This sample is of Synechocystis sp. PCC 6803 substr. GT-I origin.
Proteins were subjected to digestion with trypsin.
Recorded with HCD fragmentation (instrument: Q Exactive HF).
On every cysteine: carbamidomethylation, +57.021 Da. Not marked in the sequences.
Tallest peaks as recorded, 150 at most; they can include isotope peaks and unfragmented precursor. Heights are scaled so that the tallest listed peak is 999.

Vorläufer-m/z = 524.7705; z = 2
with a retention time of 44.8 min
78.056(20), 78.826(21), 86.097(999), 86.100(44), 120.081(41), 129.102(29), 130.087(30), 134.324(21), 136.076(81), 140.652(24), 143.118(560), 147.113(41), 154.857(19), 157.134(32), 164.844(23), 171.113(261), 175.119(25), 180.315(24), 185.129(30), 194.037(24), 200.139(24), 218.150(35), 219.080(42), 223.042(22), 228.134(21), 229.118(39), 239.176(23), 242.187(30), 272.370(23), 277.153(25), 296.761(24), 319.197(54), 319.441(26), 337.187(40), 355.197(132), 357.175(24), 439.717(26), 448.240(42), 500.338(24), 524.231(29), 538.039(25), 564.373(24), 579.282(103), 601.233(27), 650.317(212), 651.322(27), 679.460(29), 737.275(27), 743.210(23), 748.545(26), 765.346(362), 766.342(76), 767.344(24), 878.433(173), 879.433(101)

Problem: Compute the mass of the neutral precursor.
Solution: Subtract 1.00728 from the m/z and multiply the result by 2: 1047.526 Da.

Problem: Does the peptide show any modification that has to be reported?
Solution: None to report.

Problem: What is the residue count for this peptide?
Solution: 10 amino acid residues.

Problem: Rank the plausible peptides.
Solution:
1. GLLDAMETAK - high

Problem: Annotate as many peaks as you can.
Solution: y1 147.113, y2 218.150, y3 319.197, y4 448.240, y5 579.282, y6 650.317, y7 765.346, y8 878.433, y8++ 439.717, b2 171.113, y1-H2O 129.102, y1-NH3 130.087, y2-H2O 200.139, a2 143.118, internal LD 229.118, imm L/I 86.097, y6 isotope 651.322, y8 isotope 879.433

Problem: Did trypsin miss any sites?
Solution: None were missed.

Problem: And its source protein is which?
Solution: Sll0048 protein (sll0048, Q55437), residues 288 to 297.

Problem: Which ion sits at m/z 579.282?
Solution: The peak at m/z 579.282 is the ion y5, which here means the last 5 residues (METAK), charge 1+.

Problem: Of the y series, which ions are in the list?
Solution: y1, y2, y3, y4, y5, y6, y7 and y8.